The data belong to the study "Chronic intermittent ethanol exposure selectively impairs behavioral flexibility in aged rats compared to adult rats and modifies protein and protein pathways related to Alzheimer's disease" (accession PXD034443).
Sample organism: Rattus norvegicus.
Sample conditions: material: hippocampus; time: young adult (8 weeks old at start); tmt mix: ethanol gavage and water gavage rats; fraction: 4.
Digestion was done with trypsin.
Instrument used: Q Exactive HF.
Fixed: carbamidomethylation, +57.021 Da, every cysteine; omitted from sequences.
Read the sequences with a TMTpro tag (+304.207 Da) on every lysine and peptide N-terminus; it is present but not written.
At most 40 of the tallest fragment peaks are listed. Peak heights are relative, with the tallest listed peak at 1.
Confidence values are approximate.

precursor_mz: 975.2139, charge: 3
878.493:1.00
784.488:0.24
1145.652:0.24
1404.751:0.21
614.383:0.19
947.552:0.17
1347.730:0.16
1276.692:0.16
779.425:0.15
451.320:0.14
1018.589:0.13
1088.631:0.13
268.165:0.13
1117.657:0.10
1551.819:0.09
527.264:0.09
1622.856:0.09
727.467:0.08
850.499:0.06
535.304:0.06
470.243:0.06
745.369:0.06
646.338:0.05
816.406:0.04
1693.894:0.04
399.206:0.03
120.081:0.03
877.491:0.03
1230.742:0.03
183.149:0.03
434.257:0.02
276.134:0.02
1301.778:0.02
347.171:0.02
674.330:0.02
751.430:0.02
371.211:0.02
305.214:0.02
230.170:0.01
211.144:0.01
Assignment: ETPFVPIGMAGFAAIVAYGLYK
Conf.: 99%
Mods: only the fixed ones
Formula: C128[13C]14H217N25[15N]4O34S
Monoisotopic mass: 2922.6215 Da
Bonds covered: 19 of 21
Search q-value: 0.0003
Source protein: HIG1 domain family member 1A, mitochondrial (Higd1a, Q8VH49)
Taxon: Rattus norvegicus
Observed mass: 2922.620 Da
Stretches of unproven order: P3-F4, P6-I7
Peak assignments: 120.081 is imm(F) | 183.149 is PI-CO internal | 211.144 is PI internal | 268.165 is PIG internal | 276.134 is AGF internal | 305.214 is tag ion | 347.171 is AGFA internal | 399.206 is PIGM internal | 434.257 is b1 | 451.320 is y1 | 470.243 is PIGMA internal | 527.264 is PIGMAG internal | 535.304 is b2 | 614.383 is y2 | 727.467 is y3 | 751.430 is a4 | 779.425 is b4 | 784.488 is y4 | 850.499 is a5 | 878.493 is b5 | 947.552 is y5 | 1018.589 is y6 | 1088.631 is b7 | 1117.657 is y7 | 1145.652 is b8 | 1230.742 is y8 | 1276.692 is b9 | 1301.778 is y9 | 1347.730 is b10 | 1404.751 is b11 | 1551.819 is b12 | 1622.856 is b13 | 1693.894 is b14